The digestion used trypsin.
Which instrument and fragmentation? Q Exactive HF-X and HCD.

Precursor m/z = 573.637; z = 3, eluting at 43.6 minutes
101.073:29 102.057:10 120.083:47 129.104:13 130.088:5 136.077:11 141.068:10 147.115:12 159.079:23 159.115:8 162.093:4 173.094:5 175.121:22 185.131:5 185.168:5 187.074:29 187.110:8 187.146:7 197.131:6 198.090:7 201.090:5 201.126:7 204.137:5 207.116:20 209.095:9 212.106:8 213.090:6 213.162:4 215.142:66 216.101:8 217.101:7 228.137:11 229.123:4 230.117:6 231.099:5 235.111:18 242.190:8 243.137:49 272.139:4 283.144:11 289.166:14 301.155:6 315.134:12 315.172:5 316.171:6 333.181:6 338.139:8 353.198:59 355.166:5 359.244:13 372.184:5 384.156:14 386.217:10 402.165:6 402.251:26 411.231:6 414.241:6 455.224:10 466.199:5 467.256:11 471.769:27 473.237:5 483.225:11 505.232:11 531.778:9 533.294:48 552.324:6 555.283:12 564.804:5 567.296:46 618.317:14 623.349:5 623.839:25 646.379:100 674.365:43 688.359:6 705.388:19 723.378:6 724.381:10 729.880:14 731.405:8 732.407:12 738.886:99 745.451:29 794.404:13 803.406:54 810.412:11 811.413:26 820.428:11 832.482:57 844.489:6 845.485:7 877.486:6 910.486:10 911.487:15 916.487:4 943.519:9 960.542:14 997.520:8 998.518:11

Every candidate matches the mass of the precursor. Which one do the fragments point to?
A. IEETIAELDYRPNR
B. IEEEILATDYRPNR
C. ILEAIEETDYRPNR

A
The b and y ions that match come to 13 for A, 9 for B and 6 for C.

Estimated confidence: 0.99
Ion assignments: {"738.886": "y12++", "215.142": "a2", "353.198": "y5++", "803.406": "y13++", "243.137": "b2", "567.296": "y9++", "674.365": "y11++", "623.839": "y10++", "175.121": "y1", "705.388": "y5", "729.880": "y12-H2O++", "289.166": "y2", "794.404": "y13-H2O++", "136.077": "immonium Y", "467.256": "y7++", "455.224": "b4-H2O", "386.217": "y3", "102.057": "immonium E", "531.778": "y8++", "688.359": "y5-NH3", "372.184": "b3", "272.139": "y2-NH3"}